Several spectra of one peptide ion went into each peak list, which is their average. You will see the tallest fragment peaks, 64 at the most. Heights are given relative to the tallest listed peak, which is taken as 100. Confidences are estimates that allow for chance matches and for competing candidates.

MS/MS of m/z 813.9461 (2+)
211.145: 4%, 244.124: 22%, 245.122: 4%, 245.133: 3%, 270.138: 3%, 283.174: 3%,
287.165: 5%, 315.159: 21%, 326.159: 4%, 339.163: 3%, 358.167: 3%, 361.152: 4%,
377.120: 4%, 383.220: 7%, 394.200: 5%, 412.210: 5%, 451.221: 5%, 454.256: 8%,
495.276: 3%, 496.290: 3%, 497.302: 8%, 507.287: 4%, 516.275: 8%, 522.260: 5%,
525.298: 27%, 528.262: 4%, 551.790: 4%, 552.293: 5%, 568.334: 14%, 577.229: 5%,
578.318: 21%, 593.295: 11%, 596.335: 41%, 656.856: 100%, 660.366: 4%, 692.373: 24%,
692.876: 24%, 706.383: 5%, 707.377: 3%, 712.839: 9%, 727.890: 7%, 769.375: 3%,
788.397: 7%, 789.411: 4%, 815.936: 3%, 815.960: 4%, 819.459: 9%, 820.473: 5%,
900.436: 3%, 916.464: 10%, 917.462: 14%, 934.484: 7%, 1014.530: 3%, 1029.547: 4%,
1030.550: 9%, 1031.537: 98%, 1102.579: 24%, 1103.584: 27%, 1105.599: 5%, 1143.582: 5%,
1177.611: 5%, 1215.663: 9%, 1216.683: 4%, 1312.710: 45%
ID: TAAAPLAPDLLAAFER
Posterior probability: 99%
Other contenders: none found
Modifications: none
Chemical formula: C74H119N19O22
Intensity explained: 84%
Bonds covered: 12 of 15
Peak labels: 211.145 is internal-PL; 244.124 is b3; 287.165 is a4; 315.159 is b4; 394.200 is b5-18; 412.210 is b5; 451.221 is y3; 497.302 is a6; 507.287 is b6-18; 516.275 is y9^2+; 522.260 is y4; 525.298 is b6; 551.790 is y10^2+; 552.293 is y10^2+ isotope; 568.334 is a7; 578.318 is b7-18; 593.295 is y5; 596.335 is b7; 656.856 is y12^2+; 692.373 is y13^2+; 692.876 is y13^2+ isotope; 706.383 is y6; 707.377 is y6 isotope; 727.890 is y14^2+; 819.459 is y7; 820.473 is y7 isotope; 916.464 is y8-18; 917.462 is y8-17; 934.484 is y8; 1014.530 is y9-17; 1031.537 is y9; 1102.579 is y10; 1103.584 is y10 isotope; 1105.599 is b12; 1215.663 is y11; 1216.683 is y11 isotope; 1312.710 is y12

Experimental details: The sample comes from Zea mays. The peptide ions were fragmented by CID.